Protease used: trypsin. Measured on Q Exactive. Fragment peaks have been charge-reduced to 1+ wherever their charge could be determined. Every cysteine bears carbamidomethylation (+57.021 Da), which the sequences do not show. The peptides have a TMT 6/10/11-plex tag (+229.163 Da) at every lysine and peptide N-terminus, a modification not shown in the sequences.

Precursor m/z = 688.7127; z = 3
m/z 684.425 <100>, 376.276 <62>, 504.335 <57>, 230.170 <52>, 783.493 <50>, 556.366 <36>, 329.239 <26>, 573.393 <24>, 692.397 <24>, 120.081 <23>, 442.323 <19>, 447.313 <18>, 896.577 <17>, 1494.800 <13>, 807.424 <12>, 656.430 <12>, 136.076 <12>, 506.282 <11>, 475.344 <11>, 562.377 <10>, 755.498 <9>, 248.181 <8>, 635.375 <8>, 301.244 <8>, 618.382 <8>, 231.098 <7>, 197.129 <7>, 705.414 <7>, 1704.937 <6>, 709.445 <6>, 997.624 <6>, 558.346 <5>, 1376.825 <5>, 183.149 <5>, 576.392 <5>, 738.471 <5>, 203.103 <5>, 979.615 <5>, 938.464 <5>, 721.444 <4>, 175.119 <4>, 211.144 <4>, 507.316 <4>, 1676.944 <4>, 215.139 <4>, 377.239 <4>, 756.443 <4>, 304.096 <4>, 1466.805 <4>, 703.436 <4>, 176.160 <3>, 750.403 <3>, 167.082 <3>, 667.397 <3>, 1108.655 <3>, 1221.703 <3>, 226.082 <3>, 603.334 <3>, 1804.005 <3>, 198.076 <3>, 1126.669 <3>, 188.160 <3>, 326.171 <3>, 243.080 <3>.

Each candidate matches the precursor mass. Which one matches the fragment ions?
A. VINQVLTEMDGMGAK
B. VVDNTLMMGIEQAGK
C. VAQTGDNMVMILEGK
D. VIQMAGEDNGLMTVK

Result: A, VINQVLTEMDGMGAK. Matching b and y ions: 15 for A, 3 for B, 2 for C and 5 for D.

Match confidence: 99%
Labelled peaks: b4 at 684.425, y1 at 376.276, y3 at 504.335, whole tag at 230.170, b5 at 783.493, b3 at 556.366, b1 at 329.239, y5 at 692.397, b2 at 442.323, y2 at 447.313, b6 at 896.577, y6 at 807.424, a4 at 656.430, a5 at 755.498, y4 at 635.375, a1 at 301.244, int TE at 231.098, int LT-H2O at 197.129, b7 at 997.624, int TE-CO at 203.103, b7-H2O at 979.615, y7 at 938.464, int LT at 215.139, int MDG at 304.096, b4-NH3 at 667.397, b8-H2O at 1108.655, b8 at 1126.669